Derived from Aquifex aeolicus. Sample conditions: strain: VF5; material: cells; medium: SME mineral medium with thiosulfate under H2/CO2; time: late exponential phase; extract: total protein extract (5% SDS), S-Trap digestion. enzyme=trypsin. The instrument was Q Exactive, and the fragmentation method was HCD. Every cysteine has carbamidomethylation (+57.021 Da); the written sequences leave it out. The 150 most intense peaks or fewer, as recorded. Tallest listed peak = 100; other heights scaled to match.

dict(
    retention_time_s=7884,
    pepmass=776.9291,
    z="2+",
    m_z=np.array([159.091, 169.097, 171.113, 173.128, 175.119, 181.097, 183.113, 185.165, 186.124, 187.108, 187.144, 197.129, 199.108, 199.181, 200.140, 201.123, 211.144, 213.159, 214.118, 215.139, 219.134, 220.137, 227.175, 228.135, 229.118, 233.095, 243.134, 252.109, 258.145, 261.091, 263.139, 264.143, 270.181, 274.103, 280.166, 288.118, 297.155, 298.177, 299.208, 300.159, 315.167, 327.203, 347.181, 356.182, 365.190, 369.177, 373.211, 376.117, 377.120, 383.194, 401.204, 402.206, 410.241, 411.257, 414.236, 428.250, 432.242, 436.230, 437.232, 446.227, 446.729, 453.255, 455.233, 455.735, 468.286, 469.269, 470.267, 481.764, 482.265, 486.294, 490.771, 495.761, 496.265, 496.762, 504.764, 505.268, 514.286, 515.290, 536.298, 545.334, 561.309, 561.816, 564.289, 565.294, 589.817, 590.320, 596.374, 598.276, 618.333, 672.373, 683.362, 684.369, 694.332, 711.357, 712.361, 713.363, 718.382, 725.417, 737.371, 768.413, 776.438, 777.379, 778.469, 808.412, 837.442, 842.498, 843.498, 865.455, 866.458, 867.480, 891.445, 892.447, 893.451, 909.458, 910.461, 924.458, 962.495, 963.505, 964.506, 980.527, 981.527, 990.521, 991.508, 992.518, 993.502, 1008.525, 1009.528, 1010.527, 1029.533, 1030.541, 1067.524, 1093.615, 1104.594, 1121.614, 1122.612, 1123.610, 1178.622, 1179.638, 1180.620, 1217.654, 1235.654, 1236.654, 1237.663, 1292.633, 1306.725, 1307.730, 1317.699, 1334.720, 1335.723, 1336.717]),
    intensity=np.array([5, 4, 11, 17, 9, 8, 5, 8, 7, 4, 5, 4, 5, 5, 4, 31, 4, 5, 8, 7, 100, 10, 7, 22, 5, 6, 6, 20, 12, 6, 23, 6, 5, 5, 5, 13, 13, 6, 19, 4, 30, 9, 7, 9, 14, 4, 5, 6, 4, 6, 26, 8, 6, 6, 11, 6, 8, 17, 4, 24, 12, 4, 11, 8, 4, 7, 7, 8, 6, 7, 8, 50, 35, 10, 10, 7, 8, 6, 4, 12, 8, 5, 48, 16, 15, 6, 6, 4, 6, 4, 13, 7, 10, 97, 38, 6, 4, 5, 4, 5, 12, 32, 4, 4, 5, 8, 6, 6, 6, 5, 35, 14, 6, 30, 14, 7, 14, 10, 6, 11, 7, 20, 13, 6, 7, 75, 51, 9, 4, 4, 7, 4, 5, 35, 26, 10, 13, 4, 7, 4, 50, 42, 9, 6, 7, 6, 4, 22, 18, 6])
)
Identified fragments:
  171.113 internal-IG
  181.097 internal-PT-H2O
  185.165 internal-VI-CO
  199.108 internal-PT
  200.140 internal-NL-CO
  201.123 y2-H2O
  213.159 internal-VI
  214.118 internal-GGV
  219.134 y2
  220.137 y2 isotope
  228.135 internal-NL
  252.109 b2
  258.145 internal-GVT
  270.181 internal-VIG
  280.166 internal-PTV-H2O
  298.177 internal-PTV
  315.167 internal-GGVT
  327.203 internal-VIGG
  347.181 b3-H2O
  365.190 b3
  411.257 internal-PTVI
  414.236 y5-H2O
  432.242 y5
  436.230 b4
  437.232 b4 isotope
  446.227 b8-H2O++
  446.729 b8-H2O++ isotope
  455.233 b8++
  455.735 b8++ isotope
  495.761 b9-H2O++
  496.265 b9-H2O++ isotope
  496.762 b9-H2O++ 2nd isotope
  504.764 b9++
  505.268 b9++ isotope
  545.334 y6
  561.309 b10++
  561.816 b10++ isotope
  564.289 b5
  565.294 b5 isotope
  589.817 b11++
  590.320 b11++ isotope
  618.333 b12++
  683.362 a6
  684.369 a6 isotope
  694.332 b6-NH3
  711.357 b6
  712.361 b6 isotope
  713.363 b6 2nd isotope
  718.382 b14++
  768.413 precursor-NH3++
  808.412 b7
  842.498 y9
  843.498 y9 isotope
  891.445 b8-H2O
  892.447 b8-H2O isotope
  893.451 b8-H2O 2nd isotope
  909.458 b8
  910.461 b8 isotope
  980.527 a9
  981.527 a9 isotope
  990.521 b9-H2O
  991.508 b9-NH3
  992.518 b9-NH3 isotope
  1008.525 b9
  1009.528 b9 isotope
  1010.527 b9 2nd isotope
  1093.615 a10
  1104.594 b10-NH3
  1121.614 b10
  1122.612 b10 isotope
  1123.610 b10 2nd isotope
  1178.622 b11
  1217.654 b12-H2O
  1235.654 b12
  1236.654 b12 isotope
  1237.663 b12 2nd isotope
  1306.725 a13
  1307.730 a13 isotope
  1317.699 b13-NH3
  1334.720 b13
  1335.723 b13 isotope
  1336.717 b13 2nd isotope
Interpretation: HNLAQFPTVIGGVTV
Confidence: 99%
Modifications: none
Explained intensity: 73%
Cleavages seen: 13 of 14
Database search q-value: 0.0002
Measured neutral mass: 1551.844 Da
Specificity: one end was not made by the enzyme
Order not fixed by the main ion series: H1-N2